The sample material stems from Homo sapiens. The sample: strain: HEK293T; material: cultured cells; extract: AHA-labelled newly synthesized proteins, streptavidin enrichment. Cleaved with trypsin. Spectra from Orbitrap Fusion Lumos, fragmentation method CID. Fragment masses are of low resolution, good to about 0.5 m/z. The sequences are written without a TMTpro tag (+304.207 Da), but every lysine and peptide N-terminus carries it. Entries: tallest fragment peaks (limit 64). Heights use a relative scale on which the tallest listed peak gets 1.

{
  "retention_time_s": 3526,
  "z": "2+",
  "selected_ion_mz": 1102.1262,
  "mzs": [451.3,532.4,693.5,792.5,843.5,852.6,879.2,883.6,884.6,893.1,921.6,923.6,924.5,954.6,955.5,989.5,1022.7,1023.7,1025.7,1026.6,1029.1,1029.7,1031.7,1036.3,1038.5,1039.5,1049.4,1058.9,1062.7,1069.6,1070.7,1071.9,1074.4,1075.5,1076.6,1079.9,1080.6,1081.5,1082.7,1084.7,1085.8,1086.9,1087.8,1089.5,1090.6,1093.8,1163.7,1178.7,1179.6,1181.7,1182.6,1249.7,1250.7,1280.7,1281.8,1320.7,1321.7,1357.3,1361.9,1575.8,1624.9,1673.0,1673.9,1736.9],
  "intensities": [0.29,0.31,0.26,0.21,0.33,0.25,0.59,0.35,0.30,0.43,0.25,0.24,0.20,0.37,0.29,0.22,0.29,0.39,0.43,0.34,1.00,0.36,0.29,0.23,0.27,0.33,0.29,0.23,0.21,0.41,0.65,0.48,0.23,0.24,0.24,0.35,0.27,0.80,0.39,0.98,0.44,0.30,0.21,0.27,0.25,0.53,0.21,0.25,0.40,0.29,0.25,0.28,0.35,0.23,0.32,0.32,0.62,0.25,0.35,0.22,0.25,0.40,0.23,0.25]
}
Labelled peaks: b8 1025.7, b7 954.6, b6 883.6, b8 M+1 1026.6, y10 1320.7, b10 1181.7, y6 1022.7, y9 1249.7, y3 693.5, b10 M+1 1182.6, y8 1178.7, y5 923.6, b11 1280.7, b10-H2O 1163.7
Candidates, best first:
1. YGGSTIAAGVVTEIKE | 0.99
Elemental formula: C86[13C]14H165N19[15N]4O31
Precursor error: -0.7 ppm
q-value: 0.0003
Neutral mass: 2202.238 Da
Order not shown by the fragments: Y1-I6, G9-V10, T12-E13, I14-E16